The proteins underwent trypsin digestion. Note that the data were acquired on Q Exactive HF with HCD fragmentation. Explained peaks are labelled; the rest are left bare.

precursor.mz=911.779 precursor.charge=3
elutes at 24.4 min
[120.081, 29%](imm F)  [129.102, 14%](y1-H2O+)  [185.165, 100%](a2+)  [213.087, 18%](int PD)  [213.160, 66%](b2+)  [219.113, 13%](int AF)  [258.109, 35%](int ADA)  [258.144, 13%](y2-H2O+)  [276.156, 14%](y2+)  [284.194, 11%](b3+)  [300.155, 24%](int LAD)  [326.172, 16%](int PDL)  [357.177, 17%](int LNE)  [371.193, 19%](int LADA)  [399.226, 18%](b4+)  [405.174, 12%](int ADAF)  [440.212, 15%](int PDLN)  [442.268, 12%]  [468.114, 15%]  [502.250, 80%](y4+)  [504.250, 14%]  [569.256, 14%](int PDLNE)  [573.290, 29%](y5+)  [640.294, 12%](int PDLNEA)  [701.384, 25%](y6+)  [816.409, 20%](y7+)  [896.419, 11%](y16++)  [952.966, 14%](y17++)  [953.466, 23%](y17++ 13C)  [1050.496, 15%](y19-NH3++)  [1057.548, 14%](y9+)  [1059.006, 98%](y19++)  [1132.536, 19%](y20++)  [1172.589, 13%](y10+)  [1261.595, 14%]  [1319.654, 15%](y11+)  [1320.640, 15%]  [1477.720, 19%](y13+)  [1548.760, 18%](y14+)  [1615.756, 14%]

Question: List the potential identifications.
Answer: {"VLADAFPDLNEASAFDQIDKAPEEK": "firm, 99%"}